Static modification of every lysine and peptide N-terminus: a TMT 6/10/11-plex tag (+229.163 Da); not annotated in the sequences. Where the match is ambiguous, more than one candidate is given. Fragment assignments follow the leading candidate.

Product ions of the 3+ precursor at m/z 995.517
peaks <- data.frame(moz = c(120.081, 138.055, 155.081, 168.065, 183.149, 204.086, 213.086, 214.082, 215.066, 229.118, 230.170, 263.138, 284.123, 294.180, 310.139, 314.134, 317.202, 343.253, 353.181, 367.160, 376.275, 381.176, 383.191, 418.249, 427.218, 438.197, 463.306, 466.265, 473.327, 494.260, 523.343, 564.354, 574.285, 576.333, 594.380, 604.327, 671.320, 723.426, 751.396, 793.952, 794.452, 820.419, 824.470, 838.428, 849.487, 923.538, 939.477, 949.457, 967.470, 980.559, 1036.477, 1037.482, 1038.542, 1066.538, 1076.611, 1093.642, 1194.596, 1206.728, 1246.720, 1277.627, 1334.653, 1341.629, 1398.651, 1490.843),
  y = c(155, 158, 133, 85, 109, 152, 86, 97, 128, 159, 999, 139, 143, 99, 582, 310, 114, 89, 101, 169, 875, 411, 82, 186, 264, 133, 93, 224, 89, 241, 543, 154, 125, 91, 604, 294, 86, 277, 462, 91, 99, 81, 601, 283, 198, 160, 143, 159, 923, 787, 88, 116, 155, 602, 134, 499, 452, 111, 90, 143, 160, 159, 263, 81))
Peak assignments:
| m/z | ion |
|---|---|
| 376.275 | y1 |
| 523.343 | y2 |
| 594.380 | y3 |
| 723.426 | y4 |
| 824.470 | y5 |
| 923.538 | y6 |
| 980.559 | y7 |
| 1093.642 | y8 |
| 1206.728 | y9 |
| 793.952 | y13++ |
| 317.202 | b1 |
| 418.249 | b2 |
| 604.327 | b3 |
| 751.396 | b4 |
| 838.428 | b5 |
| 967.470 | b6 |
| 1066.538 | b7 |
| 1194.596 | b8 |
| 1341.629 | b9 |
| 1398.651 | b10 |
| 1076.611 | y8-NH3 |
| 820.419 | b5-H2O |
| 949.457 | b6-H2O |
| 1277.627 | b9-CH4SO |
| 1334.653 | b10-CH4SO |
| 576.333 | a3 |
| 939.477 | a6 |
| 1038.542 | a7 |
| 155.081 | int. GP |
| 213.086 | int. PD |
| 229.118 | int. EV |
| 284.123 | int. PDA |
| 310.139 | int. PPD |
| 367.160 | int. GPPD |
| 381.176 | int. PPDA |
| 494.260 | int. PPDAI |
| 120.081 | immonium F |
| 230.170 | whole tag |
| 794.452 | y13++ 13C |
Match: STWFSEVQM[+15.9949]GPPDAILGVTEAFK
Reliability: almost certain
Modified residues: oxidation on M9; Formula: C131[13C]8H212N28[15N]2O40S; Monoisotopic mass: 2983.5407 Da; Explained intensity: 79%; Bonds covered: 19 of 22; Measured neutral mass: 2983.529 Da

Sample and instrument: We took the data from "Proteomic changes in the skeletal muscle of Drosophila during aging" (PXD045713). Sample organism: Drosophila melanogaster. Sample details: run type: fraction series; strain: w1118; material: thorax (skeletal muscle), male; mixed conditions: age 1 week and 8 weeks; fraction: 1. The peptides result from digestion with trypsin. Run on Orbitrap Fusion, fragmented with HCD.